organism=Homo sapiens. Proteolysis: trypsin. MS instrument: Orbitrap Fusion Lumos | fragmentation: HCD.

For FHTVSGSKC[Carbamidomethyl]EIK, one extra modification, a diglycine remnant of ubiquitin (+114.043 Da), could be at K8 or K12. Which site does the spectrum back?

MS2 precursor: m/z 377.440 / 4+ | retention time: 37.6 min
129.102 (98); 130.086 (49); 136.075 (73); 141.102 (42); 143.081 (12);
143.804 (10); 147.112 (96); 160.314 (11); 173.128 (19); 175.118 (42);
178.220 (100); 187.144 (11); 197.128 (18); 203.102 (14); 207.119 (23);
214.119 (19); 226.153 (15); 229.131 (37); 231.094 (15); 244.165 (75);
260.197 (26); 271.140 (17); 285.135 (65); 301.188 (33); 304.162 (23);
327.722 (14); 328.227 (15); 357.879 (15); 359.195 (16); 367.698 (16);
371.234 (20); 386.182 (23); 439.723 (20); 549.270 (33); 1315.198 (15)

So it is K8: FHTVSGSK[GG]C[Carbamidomethyl]EIK. It is K8, and not K12, that fits y1 at 147.112, y2 at 260.197 and y4 at 549.270.

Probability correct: 0.99
Peak identities: [(129.102, "y1-H2O"), (147.112, "y1"), (285.135, "b2"), (130.086, "y1-NH3"), (549.270, "y4"), (260.197, "y2"), (386.182, "b3"), (439.723, "y6 2+")]